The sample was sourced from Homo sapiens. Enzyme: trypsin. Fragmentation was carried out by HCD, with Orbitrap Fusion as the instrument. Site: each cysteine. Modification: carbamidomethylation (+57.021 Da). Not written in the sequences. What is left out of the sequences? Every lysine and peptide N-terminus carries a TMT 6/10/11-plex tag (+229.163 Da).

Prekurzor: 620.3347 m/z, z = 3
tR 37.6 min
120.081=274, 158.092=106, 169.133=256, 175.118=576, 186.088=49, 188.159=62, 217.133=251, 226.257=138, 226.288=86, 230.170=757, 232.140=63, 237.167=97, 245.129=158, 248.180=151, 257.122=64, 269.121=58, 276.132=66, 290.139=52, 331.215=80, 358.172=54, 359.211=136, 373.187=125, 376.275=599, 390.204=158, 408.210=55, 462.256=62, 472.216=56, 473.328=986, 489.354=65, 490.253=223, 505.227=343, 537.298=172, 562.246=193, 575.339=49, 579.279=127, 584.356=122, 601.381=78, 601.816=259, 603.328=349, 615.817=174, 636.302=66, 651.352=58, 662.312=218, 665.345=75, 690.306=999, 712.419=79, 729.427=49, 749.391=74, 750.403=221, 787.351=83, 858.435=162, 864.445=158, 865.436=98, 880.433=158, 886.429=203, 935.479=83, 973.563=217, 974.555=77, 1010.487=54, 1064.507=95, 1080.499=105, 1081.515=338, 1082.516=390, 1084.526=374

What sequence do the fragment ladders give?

Precursor m/z 620.3347 at 3+ works out to 1857.982 Da neutral mass.

In the y series, reading runs from the C-terminus and begins at water plus a proton (19.018):
y1 376.275: +357.257 = K(+229.16)
y2 473.328: +97.053 = P
y3 601.381: +128.053 = Q
y? 973.563: +372.182 = a gap, not read here
Going from the last y ion to the whole peptide (MH+): 885.43 = a gap, not read here

Stepping through the b ions from the N-terminus, beginning from a proton (1.007):
b1 390.204: +389.197 = C(+57.02) with the terminal +229.16
b2 505.227: +115.023 = a gap consistent with D
b3 562.246: +57.019 = G
b4 690.306: +128.060 = Q
b5 787.351: +97.045 = P
b6 886.429: +99.078 = V

Result: C[115.023 Da]GQPV[372.182 Da]QPK, incomplete where a mass is shown.

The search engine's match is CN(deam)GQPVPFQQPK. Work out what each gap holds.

115.023: N(deam), 115.027 by calculation
372.182: PFQ, 372.180 by calculation
Its calculated mass is 1857.981 Da, and the precursor gives 1857.982.

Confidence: 0.99
Fragment annotation: 690.306 is b4; 473.328 is y2; 230.170 is cleaved tag; 376.275 is y1; 505.227 is b2; 120.081 is F immonium; 662.312 is a4; 973.563 is y6; 886.429 is b6; 562.246 is b3; 858.435 is a6; 390.204 is b1; 373.187 is internal-PFQ; 584.356 is y3-NH3; 237.167 is y2++; 787.351 is b5; 712.419 is y4-NH3; 601.381 is y3